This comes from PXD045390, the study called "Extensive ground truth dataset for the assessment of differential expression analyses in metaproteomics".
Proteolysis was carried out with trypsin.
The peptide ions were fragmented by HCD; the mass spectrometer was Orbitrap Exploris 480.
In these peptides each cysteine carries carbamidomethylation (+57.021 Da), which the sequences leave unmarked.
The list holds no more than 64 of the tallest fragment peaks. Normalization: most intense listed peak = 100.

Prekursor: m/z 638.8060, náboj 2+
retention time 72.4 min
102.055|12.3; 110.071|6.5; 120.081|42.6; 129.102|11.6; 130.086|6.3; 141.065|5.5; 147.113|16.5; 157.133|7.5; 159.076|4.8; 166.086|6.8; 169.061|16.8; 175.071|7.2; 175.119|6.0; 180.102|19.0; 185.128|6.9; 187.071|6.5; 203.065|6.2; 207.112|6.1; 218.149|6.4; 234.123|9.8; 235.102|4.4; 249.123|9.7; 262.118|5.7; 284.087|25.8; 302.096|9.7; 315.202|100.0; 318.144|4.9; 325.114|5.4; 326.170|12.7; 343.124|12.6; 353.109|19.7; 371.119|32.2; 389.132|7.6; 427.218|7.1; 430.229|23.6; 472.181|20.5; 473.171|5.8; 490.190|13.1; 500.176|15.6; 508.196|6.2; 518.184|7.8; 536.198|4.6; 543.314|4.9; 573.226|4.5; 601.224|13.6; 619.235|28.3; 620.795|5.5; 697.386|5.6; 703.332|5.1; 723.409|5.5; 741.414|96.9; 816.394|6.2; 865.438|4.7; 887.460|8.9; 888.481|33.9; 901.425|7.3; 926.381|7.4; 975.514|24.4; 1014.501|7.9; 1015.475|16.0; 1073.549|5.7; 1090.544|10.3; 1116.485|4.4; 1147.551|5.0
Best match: EGDSFTPIDPAK - almost certain
Precursor mass error: -0.7 ppm
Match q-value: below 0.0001
Source protein: 5'-nucleotidase (RL4075, Q1MBW9)
Organism: Rhizobium johnstonii
Peak assignments: a1 = 102.06 | imm F = 120.08 | y1-H2O = 129.10 | y1-NH3 = 130.09 | y1 = 147.11 | a2 = 159.08 | b2-H2O = 169.06 | internal DS-CO = 175.07 | b2 = 187.07 | internal DS = 203.07 | y2 = 218.15 | internal FT = 249.12 | b3-H2O = 284.09 | b3 = 302.10 | y3 = 315.20 | internal PID = 326.17 | b4-H2O = 371.12 | b4 = 389.13 | internal TPID = 427.22 | y4 = 430.23 | b5-H2O = 518.18 | b5 = 536.20 | y5 = 543.31 | b6-H2O = 619.24 | y7-H2O = 723.41 | y7 = 741.41 | y8 = 888.48 | y9 = 975.51 | y10 = 1090.54